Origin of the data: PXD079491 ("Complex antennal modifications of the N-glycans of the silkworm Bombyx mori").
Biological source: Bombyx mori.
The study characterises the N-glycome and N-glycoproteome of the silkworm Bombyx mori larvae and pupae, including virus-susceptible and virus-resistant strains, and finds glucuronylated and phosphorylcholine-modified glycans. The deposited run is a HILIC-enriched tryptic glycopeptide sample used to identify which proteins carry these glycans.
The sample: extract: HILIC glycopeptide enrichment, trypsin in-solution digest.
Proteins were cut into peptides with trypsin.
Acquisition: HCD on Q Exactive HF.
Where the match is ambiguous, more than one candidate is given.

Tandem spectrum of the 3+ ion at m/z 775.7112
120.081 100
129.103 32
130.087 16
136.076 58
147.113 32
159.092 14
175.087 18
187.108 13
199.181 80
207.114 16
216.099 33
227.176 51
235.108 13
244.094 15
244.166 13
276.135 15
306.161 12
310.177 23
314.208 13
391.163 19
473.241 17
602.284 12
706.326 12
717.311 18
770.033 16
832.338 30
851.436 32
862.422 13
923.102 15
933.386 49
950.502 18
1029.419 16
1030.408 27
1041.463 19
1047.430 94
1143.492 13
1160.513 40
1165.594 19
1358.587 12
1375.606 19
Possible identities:
#1 ILSFFQDVSQLNTDDEYYK 0.99
Formula: C106H153N23O36 | Precursor mass error: +11.6 ppm | Share of listed intensity explained: 91% | Backbone bonds with an ion: 13 of 18 | Observed mass: 2324.112 Da
Peak labels:
120.081 imm F
129.103 y1-18
130.087 y1-17
136.076 imm Y
147.113 y1
187.108 internal VS
199.181 a2
207.114 internal SF-28
216.099 internal SQ
227.176 b2
235.108 internal SF
244.094 internal QD
276.135 internal FQ
310.177 y2
314.208 b3
391.163 internal FQD
473.241 y3
602.284 y4
717.311 y5
770.033 precursor-17^3
832.338 y6
851.436 b7
933.386 y7
950.502 b8
1029.419 y8-18
1030.408 y8-17
1041.463 y17-17^2
1047.430 y8
1143.492 y9-17
1160.513 y9
1165.594 b10
1358.587 y11-17
1375.606 y11